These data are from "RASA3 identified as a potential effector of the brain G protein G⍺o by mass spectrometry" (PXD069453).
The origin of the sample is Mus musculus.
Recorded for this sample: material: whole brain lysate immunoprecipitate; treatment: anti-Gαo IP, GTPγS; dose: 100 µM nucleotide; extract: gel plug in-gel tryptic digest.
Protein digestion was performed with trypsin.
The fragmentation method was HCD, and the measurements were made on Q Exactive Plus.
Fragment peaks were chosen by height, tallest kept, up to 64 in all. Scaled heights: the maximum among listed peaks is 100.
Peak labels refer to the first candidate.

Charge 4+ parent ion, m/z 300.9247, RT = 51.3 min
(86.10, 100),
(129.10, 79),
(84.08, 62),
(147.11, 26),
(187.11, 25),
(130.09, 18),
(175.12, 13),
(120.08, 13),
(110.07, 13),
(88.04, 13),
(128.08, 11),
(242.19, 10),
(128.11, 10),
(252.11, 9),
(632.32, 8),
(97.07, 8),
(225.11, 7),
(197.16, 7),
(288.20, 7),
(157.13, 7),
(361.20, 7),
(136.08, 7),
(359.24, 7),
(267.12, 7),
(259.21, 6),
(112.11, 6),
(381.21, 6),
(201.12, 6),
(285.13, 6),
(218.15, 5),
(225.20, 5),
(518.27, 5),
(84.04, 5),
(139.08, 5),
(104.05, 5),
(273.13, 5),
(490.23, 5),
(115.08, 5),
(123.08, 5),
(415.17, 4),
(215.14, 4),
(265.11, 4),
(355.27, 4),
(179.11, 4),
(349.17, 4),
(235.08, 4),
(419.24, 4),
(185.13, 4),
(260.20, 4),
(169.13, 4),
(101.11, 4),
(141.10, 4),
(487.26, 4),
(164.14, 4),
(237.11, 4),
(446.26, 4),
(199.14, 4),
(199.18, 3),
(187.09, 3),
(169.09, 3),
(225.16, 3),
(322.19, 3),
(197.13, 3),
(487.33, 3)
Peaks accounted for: immonium K-NH3 = 84.08, immonium L/I = 86.10, immonium D = 88.04, a1 = 101.11, immonium H = 110.07, y1-H2O = 129.10, y1-NH3 = 130.09, immonium Y = 136.08, y1 = 147.11, b3-H2O^2 = 169.13, y2-NH3 = 201.12, y2 = 218.15, b2-NH3 = 225.16, b2 = 242.19, b3 = 355.27, y3 = 381.21, internal NHY = 415.17, y4 = 518.27, y5 = 632.32
Shortlist:
  KLIDVNHYAK [0.99]
Mass error: +2.9 ppm; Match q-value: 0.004; Source protein: Spectrin alpha chain, non-erythrocytic 1 (Sptan1, P16546); Taxon: Mus musculus; Measured neutral mass: 1199.670 Da; Cleavage: one end was not made by the enzyme; Stretches of unproven order: K1-L2, D4-V5